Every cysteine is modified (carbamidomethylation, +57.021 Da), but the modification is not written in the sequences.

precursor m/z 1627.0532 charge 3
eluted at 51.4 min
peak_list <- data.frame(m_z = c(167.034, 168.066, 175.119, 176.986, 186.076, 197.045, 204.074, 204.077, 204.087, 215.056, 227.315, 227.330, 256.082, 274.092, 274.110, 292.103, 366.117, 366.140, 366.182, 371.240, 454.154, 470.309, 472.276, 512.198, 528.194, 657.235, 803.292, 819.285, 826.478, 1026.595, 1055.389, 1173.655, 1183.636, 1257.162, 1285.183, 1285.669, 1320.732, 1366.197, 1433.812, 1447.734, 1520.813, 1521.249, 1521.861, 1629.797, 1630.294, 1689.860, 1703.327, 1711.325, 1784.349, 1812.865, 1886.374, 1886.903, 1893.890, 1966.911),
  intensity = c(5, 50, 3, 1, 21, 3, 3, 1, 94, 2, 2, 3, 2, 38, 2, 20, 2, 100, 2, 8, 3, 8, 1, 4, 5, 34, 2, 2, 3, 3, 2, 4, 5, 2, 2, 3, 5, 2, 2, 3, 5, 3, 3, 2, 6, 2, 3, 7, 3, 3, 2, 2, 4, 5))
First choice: VSN[Glycan:HexNAc5Hex6Fuc1NeuAc2]QTLSLFFTVLQDVPVR
How sure: good, 90%
PTMs: an N-glycan of composition HexNAc5Hex6Fuc1NeuAc2 on N3 | Monoisotopic mass: 4878.1361 Da | Precursor error: +0.3 ppm | Intensity explained: 81% | Backbone bonds with an ion: 8 of 18 | Precursor neutral mass: 4878.138 Da | Order not shown by the fragments: V1-S7, T11-V12, L13-D15, P17-V18
Annotated peaks:
mz,ion
175.119,y1
371.240,y3
470.309,y4
826.478,y7
1026.595,y9
1173.655,y10
1320.732,y11
1433.812,y12
168.066,HexNAc-2H2O
186.076,HexNAc-H2O
204.087,HexNAc
274.092,NeuAc-H2O
292.103,NeuAc
366.140,HexHexNAc
512.198,HexHexNAcFuc
528.194,Hex2HexNAc
657.235,HexHexNAcNeuAc
1183.636,Y1++
1285.183,Y2++
1366.197,Y3++

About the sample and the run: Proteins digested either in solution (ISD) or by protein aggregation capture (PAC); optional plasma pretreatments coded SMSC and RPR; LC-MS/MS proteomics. The sample: material: plasma. For digestion, trypsin was used. Precursors were fragmented using HCD.